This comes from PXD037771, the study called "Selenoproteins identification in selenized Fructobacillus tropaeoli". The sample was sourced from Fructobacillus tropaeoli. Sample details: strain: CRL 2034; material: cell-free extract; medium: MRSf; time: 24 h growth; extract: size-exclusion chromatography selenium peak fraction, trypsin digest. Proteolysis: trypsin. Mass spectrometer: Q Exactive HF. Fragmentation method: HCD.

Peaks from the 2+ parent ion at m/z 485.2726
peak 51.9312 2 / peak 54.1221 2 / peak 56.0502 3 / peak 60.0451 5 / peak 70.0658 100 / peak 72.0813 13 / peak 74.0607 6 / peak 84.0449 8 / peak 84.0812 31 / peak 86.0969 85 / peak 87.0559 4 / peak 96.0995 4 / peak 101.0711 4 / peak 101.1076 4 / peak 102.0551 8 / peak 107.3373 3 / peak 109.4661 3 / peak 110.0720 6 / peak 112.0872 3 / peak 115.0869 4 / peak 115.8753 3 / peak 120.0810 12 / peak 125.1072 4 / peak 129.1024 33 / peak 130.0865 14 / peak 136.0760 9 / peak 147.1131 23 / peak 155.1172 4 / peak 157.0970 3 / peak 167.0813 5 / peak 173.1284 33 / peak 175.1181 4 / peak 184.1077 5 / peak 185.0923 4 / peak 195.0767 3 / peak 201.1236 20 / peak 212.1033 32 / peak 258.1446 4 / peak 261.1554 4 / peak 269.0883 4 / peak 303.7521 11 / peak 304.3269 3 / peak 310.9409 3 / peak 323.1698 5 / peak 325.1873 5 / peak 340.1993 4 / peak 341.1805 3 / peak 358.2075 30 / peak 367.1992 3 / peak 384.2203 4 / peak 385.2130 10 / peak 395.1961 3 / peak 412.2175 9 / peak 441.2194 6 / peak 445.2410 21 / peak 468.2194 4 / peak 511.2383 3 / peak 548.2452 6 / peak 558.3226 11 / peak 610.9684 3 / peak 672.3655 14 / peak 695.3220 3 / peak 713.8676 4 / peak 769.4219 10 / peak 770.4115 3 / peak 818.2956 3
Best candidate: LSPNLSPNK
Match probability: 99%
PTMs: none | Elemental formula: C42H72N12O14 | Monoisotopic mass: 968.5291 Da | Share of listed intensity explained: 75% | Backbone bonds with an ion: 7 of 8 | Source protein: Phosphatidate cytidylyltransferase (FTRO_0021580, A0A3F3HDA6) | Measured neutral mass: 968.531 Da
Peak identities: imm. P 70.0658, imm. L/I 86.0969, a2 173.1284, y1-H2O 129.1024, PN internal 212.1033, imm. K-NH3 84.0812, y3 358.2075, y1 147.1131, y4 445.2410, b2 201.1236, y1-NH3 130.0865, y6 672.3655, y5 558.3226, y7^2 385.2130, y7 769.4219, b4 412.2175, PNL internal 325.1873, SP-H2O internal 167.0813, PN-CO internal 184.1077, imm. S 60.0451, SP internal 185.0923, y2 261.1554, imm. N 87.0559, a4 384.2203, y3-H2O 340.1993, imm. K 101.1076, b4-NH3 395.1961, y3-NH3 341.1805, SP-CO internal 157.0970